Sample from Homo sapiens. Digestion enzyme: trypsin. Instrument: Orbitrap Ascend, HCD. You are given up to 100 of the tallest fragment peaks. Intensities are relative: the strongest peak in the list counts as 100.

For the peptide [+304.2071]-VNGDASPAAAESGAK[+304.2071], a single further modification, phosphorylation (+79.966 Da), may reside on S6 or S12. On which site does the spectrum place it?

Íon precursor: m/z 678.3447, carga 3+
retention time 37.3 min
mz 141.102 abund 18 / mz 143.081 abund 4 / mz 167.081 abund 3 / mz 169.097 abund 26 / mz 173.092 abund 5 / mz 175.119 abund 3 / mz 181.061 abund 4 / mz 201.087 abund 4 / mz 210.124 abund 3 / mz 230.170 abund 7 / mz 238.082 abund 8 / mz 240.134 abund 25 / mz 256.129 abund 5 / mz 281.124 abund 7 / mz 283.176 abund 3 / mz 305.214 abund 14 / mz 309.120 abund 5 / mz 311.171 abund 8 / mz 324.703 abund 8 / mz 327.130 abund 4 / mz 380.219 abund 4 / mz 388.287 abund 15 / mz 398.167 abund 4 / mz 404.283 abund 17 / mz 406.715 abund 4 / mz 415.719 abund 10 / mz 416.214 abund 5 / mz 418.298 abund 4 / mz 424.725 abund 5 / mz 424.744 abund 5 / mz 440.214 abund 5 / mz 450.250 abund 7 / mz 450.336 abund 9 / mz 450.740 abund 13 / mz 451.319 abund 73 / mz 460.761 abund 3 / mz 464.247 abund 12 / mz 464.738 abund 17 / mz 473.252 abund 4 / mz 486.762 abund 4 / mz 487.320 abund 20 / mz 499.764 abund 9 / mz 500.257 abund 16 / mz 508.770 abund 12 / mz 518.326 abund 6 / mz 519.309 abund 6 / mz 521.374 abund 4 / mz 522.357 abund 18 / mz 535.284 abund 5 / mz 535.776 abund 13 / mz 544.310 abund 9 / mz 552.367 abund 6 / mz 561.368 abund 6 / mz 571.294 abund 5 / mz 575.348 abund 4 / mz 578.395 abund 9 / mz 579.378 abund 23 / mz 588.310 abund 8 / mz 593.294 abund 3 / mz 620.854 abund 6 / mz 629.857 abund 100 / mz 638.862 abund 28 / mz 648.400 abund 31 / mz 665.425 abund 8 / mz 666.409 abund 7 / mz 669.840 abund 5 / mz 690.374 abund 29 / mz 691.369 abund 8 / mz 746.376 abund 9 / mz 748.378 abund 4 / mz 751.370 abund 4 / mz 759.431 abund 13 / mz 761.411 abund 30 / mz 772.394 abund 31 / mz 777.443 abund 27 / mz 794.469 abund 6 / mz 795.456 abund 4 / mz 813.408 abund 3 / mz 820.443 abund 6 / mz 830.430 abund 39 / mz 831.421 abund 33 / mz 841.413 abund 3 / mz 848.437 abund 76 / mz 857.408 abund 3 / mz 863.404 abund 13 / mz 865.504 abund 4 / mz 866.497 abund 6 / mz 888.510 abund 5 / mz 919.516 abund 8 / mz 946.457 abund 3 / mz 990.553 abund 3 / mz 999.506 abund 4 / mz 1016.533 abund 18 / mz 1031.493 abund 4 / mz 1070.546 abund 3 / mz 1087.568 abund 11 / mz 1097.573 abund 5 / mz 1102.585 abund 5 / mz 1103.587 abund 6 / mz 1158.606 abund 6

The ion evidence from b6 at 848.437, b8 at 1016.533 and b9 at 1087.568 matches a modified S12 and not a modification on S6. With the modification at S12, the peptide reads [+304.2071]-VNGDASPAAAES[+79.9663]GAK[+304.2071].

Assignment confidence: 99%
Assignments: 451.32 (y1), 522.36 (y2), 579.38 (y3), 746.38 (y4), 946.46 (y6), 593.29 (y9^2), 404.28 (b1), 518.33 (b2), 575.35 (b3), 690.37 (b4), 761.41 (b5), 848.44 (b6), 1016.53 (b8), 1087.57 (b9), 1158.61 (b10), 561.37 (y3-H2O), 648.40 (y4-H3PO4), 324.70 (y4-H3PO4^2), 777.44 (y5-H3PO4), 857.41 (y5-H2O), 424.74 (y6-H3PO4^2), 919.52 (y7-H3PO4), 990.55 (y8-H3PO4), 544.31 (y9-H3PO4^2), 830.43 (b6-H2O), 831.42 (b6-NH3), 999.51 (b8-NH3), 1070.55 (b9-NH3), 820.44 (a6), 141.10 (internal-PA-CO), 143.08 (internal-AA), 169.10 (internal-PA), 173.09 (internal-AE-CO), 201.09 (internal-AE), 240.13 (internal-PAA), 256.13 (internal-ASP), 311.17 (internal-PAAA), 440.21 (internal-PAAAE), 305.21 (cleaved tag)